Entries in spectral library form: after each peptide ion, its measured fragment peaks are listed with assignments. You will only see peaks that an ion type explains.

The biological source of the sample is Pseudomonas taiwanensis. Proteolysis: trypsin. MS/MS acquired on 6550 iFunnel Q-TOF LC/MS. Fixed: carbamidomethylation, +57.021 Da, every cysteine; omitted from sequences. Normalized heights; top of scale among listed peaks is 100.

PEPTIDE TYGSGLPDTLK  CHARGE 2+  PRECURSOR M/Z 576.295
70.065	7	imm(P)
74.060	10	a1
84.080	3	imm(K-NH3)
86.096	8	imm(L/I)
136.076	8	imm(Y)
147.112	2	y1
193.097	4	int(YG-CO)
213.086	3	int(PD)
221.092	2	int(YG)
237.124	100	a2
265.118	25	b2
322.138	8	b3
361.244	2	y3
517.271	2	y10-NH3 2+
525.783	2	y10 2+
561.267	3	b6-H2O
567.297	3	parent-H2O 2+
567.799	3	parent-H2O 2+ iso1
573.323	18	y5
686.406	4	y6
743.425	6	y7
830.462	4	y8
887.483	41	y9
1050.541	2	y10
Estimated probability: 0.99

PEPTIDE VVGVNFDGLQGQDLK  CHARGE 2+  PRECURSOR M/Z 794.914
72.081	68	imm(V)
129.101	27	y1-H2O
130.085	15	y1-NH3
147.111	32	y1
171.150	100	a2
199.144	67	b2
256.163	48	b3
260.192	33	y2
355.232	36	b4
375.221	15	y3
452.245	23	b5-NH3
469.277	22	b5
560.303	39	y5
599.316	17	b6-NH3
688.368	32	y6
695.848	63	y13 2+
973.494	15	y9
1234.598	39	y11
Estimated probability: 0.99

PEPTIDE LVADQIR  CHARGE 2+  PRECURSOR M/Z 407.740
72.080	41	imm(V)
86.096	90	imm(L/I)
101.070	8	imm(Q)
175.119	7	y1
185.165	100	a2
213.157	29	b2
244.090	2	int(DQ)
271.174	2	y2-NH3
284.198	3	b3
288.203	4	y2
315.130	2	int(ADQ)
351.201	3	y6 2+
357.176	2	int(DQI)
398.249	2	y3-H2O
416.259	11	y3
531.287	8	y4
602.325	91	y5
701.393	10	y6
Estimated probability: 0.95